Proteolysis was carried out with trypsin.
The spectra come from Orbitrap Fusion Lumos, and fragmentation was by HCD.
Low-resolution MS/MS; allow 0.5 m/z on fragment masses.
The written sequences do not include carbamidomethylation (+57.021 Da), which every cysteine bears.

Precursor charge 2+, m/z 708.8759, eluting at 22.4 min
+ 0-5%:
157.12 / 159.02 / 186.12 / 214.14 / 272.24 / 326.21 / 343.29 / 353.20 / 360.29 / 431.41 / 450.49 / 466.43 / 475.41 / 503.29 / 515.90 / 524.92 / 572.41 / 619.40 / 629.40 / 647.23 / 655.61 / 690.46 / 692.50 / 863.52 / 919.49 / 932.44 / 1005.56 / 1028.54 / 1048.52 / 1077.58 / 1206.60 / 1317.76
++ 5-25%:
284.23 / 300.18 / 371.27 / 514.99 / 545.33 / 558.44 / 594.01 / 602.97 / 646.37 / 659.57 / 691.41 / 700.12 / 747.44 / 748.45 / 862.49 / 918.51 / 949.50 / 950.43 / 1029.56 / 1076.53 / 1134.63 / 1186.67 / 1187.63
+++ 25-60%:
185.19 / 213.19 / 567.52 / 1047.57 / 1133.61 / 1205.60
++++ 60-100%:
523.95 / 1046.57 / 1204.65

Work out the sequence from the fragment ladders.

The precursor, m/z 708.8759 with charge state 2+, has neutral mass 1415.737 Da.

The y ions, taken from the C-terminus, build up from water plus a proton (19.018):
y? 360.29: +341.27 = residues left unassigned
y? 431.41: +71.12 = A
y? 545.33: +113.92 = N
y? 646.37: +101.04 = T
y? 747.44: +101.07 = T
y? 862.49: +115.05 = D
y? 949.50: +87.01 = S
y? 1046.57: +97.07 = P
y? 1133.61: +87.04 = S
y? 1204.65: +71.04 = A
y? 1317.76: +113.11 = L/I
From the last y ion up to MH+: 98.98 = V

Here is the b series, read from the N-terminus and starting from a proton (1.007):
b2 213.19: +212.18 = perhaps D + P, or L/I + V (order unknown)
b3 284.23: +71.04 = A
b4 371.27: +87.04 = S

Together the steps give VLASPSDTTNA<341.27>, with each open stretch written as its mass. Each L may be isoleucine.

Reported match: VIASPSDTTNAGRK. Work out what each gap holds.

Gap 341.27 -> GRK (341.218)
Its calculated mass is 1415.737 Da, and the precursor gives 1415.737.

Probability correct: 99%
Peak identities:
m/z 1046.57: y10
m/z 523.95: y10++
m/z 1204.65: y12
m/z 1047.57: y10 M+1
m/z 1205.60: y12 M+1
m/z 567.52: y11++
m/z 185.19: a2
m/z 1133.61: y11
m/z 213.19: b2
m/z 602.97: y12++
m/z 747.44: y7
m/z 284.23: b3
m/z 1134.63: y11 M+1
m/z 949.50: y9
m/z 659.57: y13++
m/z 594.01: y12-H2O++
m/z 514.99: y10-H2O++
m/z 862.49: y8
m/z 700.12: parent-H2O++
m/z 558.44: y11-H2O++
m/z 646.37: y6
m/z 950.43: y9 M+1
m/z 545.33: y5
m/z 371.27: b4
m/z 748.45: y7 M+1
m/z 1187.63: y12-NH3
m/z 1186.67: y12-H2O
m/z 431.41: y4
m/z 1028.54: y10-H2O
m/z 863.52: y8 M+1
m/z 353.20: b4-H2O
m/z 932.44: y9-NH3
m/z 475.41: y9++
m/z 629.40: y6-NH3
m/z 1317.76: y13
m/z 360.29: y3
m/z 647.23: y6 M+1